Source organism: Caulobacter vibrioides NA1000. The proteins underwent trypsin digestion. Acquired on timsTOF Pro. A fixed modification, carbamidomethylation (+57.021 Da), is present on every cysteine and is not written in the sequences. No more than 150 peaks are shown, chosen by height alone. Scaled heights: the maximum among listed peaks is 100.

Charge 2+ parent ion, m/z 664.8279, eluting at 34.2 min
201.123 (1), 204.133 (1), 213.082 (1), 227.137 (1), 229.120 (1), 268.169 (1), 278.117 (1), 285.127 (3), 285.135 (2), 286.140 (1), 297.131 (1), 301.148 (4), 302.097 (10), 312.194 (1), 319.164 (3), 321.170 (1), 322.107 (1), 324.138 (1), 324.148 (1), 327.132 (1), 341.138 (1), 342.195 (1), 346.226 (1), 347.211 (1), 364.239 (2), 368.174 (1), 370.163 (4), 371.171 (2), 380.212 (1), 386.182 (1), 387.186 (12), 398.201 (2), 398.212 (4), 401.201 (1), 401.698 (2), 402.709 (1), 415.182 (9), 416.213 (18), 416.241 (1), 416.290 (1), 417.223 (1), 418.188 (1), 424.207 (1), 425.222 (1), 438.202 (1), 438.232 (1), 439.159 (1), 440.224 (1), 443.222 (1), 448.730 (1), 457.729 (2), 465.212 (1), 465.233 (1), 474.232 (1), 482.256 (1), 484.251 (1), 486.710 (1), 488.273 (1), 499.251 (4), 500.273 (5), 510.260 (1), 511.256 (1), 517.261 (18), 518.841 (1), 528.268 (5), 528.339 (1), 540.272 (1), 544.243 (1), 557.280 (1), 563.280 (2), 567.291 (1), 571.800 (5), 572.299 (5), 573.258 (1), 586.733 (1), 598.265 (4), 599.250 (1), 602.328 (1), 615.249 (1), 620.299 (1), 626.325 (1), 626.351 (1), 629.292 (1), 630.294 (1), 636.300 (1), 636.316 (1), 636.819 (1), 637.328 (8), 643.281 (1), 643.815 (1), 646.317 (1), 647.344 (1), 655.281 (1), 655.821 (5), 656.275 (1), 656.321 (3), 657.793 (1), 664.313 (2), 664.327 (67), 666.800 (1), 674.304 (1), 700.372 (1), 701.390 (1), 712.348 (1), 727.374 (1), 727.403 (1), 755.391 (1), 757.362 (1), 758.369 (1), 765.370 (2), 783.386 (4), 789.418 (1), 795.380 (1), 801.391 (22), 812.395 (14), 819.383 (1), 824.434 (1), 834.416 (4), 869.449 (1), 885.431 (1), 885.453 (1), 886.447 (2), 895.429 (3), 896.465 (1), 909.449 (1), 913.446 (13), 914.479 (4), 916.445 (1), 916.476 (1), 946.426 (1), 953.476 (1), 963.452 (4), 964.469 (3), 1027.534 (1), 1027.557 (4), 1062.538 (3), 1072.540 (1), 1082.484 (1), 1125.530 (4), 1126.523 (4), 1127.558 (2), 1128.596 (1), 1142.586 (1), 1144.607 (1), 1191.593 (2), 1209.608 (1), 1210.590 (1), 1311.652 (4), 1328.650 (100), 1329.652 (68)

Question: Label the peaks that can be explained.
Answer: 204.133 y2, 319.164 y3, 416.213 y4, 517.261 y5, 801.391 y7, 401.201 y7++, 914.479 y8, 1027.557 y9, 1142.586 y10, 571.800 y10++, 636.316 y11++, 302.097 b3, 415.182 b4, 528.268 b5, 812.395 b7, 913.446 b8, 1125.530 b10, 301.148 y3-H2O, 398.201 y4-H2O, 499.251 y5-H2O, 646.317 y6-H2O, 783.386 y7-H2O, 896.465 y8-H2O, 448.730 y8-H2O++, 563.280 y10-NH3++, 510.260 b5-H2O, 895.429 b8-H2O, 387.186 a4, 500.273 a5, 885.453 a8, 655.821 parent-H2O++, 1328.650 parent, 201.123 DL-CO internal, 229.120 DL internal, 285.135 HF internal, 368.174 HFT-H2O internal, 386.182 HFT internal, 572.299 y10++ M+1, 636.819 y11++ M+1, 656.321 parent-H2O++ M+1, 1329.652 parent M+1

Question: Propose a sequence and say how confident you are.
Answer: GEDLLHFTPDGK (99%)